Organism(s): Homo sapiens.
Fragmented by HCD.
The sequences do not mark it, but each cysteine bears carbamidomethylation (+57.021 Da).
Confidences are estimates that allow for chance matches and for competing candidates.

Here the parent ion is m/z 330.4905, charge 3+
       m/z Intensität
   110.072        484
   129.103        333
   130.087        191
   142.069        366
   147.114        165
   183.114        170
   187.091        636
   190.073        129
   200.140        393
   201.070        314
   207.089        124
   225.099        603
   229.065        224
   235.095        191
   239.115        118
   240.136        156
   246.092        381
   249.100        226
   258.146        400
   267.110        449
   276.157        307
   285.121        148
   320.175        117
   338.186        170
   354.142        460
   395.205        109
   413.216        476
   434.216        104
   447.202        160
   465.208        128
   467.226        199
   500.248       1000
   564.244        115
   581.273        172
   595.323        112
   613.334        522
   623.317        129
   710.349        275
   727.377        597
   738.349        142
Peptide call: MMNLSHEK, 99%
Mods: none | Precursor error: +2.7 ppm | Intensity explained: 70% | Bonds covered: 6 of 7 | Species: Homo sapiens | Observed mass: 988.450 Da
Fragment annotation:
500.248	y(4)+
225.099	internal-SH
727.377	y(6)+
613.334	y(5)+
110.072	imm. H
413.216	y(3)+
354.142	internal-SHE
267.110	internal-HE
258.146	y(2)-H2O+
246.092	internal-MN
129.103	y(1)-H2O+
276.157	y(2)+
710.349	y(6)-NH3+
249.100	internal-HE-H2O
467.226	internal-LSHE
130.087	y(1)-NH3+
235.095	a(2)+
338.186	internal-LSH
147.114	y(1)+
207.089	internal-SH-H2O
239.115	internal-HE-CO
320.175	internal-LSH-H2O
595.323	y(5)-H2O+
395.205	y(3)-H2O+